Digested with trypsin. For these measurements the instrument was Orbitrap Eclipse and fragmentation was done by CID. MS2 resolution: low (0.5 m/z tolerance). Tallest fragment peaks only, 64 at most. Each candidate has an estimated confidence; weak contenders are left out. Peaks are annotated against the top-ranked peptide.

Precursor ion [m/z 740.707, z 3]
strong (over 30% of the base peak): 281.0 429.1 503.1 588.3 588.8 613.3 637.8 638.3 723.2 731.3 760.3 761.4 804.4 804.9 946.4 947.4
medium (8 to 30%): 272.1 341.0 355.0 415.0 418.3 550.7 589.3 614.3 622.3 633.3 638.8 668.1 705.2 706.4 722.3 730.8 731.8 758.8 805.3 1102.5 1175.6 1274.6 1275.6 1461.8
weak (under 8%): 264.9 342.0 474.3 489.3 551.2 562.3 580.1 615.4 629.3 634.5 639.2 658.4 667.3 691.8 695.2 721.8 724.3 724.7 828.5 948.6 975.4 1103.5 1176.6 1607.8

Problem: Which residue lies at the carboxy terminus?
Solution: R, that is, arginine.

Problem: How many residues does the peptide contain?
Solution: 17 amino acid residues.

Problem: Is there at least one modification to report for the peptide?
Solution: Yes, the peptide is modified: a TMTpro tag on the N-terminus.

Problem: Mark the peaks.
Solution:
| m/z | ion |
|---|---|
| 272.1 | y(2)+ |
| 418.3 | b(1)+ |
| 550.7 | b(8)-H2O++ |
| 562.3 | b(3)+ |
| 588.3 | b(9)++ |
| 613.3 | y(5)+ |
| 614.3 | y(5)+ isotope |
| 633.3 | b(4)+ |
| 634.5 | b(4)+ isotope |
| 637.8 | b(10)++ |
| 721.8 | b(11)-H2O++ |
| 731.3 | b(11)++ |
| 760.3 | y(6)+ |
| 761.4 | y(6)+ isotope |
| 804.9 | b(12)++ |
| 946.4 | y(7)+ |
| 1102.5 | y(9)+ |
| 1103.5 | y(9)+ isotope |
| 1175.6 | b(9)+ |
| 1176.6 | b(9)+ isotope |
| 1274.6 | b(10)+ |
| 1607.8 | b(12)+ |

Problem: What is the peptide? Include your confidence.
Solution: [+304.2071]-IGSAPDSWGVWFPEDPR 99%

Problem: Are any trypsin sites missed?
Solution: Zero missed sites.

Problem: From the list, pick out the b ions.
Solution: b1, b3, b4, b9, b10, b11 and b12.

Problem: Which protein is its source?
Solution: Inosose dehydratase (KY5_2887, A0A291Q8U5), residues 9 to 25.

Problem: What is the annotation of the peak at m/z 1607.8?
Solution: What appears at m/z 1607.8 is b(12)+, namely the first 12 residues (IGSAPDSWGVWF), charge 1+.